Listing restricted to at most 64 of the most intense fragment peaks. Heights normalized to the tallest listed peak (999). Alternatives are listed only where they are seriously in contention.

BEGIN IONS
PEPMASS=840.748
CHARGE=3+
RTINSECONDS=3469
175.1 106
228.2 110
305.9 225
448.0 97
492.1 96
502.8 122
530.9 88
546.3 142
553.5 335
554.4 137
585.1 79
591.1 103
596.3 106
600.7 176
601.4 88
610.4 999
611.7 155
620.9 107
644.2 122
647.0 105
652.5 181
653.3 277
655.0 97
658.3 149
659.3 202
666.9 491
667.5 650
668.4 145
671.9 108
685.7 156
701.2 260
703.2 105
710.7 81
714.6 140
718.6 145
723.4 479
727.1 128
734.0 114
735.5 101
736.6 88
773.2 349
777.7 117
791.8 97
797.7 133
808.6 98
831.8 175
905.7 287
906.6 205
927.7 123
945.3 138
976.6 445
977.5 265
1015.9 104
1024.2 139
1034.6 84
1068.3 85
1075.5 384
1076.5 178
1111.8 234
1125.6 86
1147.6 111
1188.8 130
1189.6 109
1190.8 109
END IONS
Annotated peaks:
mz,ion
175.1,y1+ +R
492.1,y4+ +ADM
735.5,y6+ +NE
976.6,y9+ +AGL
1075.5,y10+ +V
1188.8,y11+ +I
1068.3,y20++
1111.8,y21++ +S
228.2,b3+ +GAV
553.5,b12++
610.4,b13++ +N
666.9,b14++ +L
723.4,b15++ +I
773.2,b16++ +V
808.6,b17++ +A
596.3,b19+++ +GL
714.6,b15-H2O++
601.4,b13-H2O++ or a8+
977.5,y9+ iso1
1076.5,y10+ iso1
1189.6,y11+ iso1
Best candidate: GAVASSVGHDSHNLIVAGLNEADMR [0.99]
Formula: C104H170N34O37S; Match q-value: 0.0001; Source protein: Adenine deaminase (ade, A0AAX3WAQ3); Species: Methylorubrum extorquens; Observed mass: 2519.222 Da; Order not shown by the fragments: G1-V3, S6-H12, G18-L19, N20-E21, A22-M24

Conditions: Taxon: Methylorubrum extorquens PA1. Sample details: strain: PA1; material: bacterial cells; setting: in planta (Arabidopsis thaliana phyllosphere). The protein sample was treated with trypsin for digestion. Instrument: Orbitrap Fusion, HCD. MS2 resolution: low (0.5 m/z tolerance).